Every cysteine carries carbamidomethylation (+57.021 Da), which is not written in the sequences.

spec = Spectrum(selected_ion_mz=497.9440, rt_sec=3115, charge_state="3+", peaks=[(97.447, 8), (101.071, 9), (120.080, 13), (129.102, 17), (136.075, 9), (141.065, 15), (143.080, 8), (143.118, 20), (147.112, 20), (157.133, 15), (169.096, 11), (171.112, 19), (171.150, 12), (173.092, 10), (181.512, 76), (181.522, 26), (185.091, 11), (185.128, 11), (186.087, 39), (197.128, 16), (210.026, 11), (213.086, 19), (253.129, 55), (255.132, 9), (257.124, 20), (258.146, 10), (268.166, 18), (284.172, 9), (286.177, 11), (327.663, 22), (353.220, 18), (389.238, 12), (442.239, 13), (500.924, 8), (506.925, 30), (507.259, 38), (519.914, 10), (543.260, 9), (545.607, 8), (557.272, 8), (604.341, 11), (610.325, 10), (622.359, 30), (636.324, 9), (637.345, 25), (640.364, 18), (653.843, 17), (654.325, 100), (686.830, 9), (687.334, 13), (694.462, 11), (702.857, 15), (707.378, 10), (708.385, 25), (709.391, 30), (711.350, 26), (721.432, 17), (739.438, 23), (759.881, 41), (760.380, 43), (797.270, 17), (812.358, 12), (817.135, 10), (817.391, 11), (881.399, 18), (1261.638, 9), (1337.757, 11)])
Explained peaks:
129.10 → y1-H2O
147.11 → y1
197.13 → b2
268.17 → int(VVS-H2O)
284.17 → y2
286.18 → int(VVS)
327.66 → y6 2+
353.22 → b4
442.24 → y4
557.27 → y5
622.36 → b7-H2O
640.36 → b7
654.33 → y6
721.43 → b8-H2O
739.44 → b8
Candidates:
1) VPGVVSTVVPDSAHK - 99%
Mass error: +0.6 ppm
Explained intensity: 27%
Bonds covered: 9 of 14
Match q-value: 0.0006
From protein: Splicing factor U2AF 65 kDa subunit (U2AF2, P26368)
Position in protein: 246-260
Protein's organism: Homo sapiens
Neutral mass: 1490.810 Da
Order not shown by the fragments: V1-P2, G3-V4, V5-T7, S12-A13

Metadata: The sample material stems from Homo sapiens. Conditions of this sample: strain: HEK293T; material: cells; genotype: overexpression of FLAG-tagged LARS; extract: anti-FLAG affinity purification, in-gel digest of LARS band. The enzyme used for digestion was trypsin. Spectra were acquired on Orbitrap Eclipse.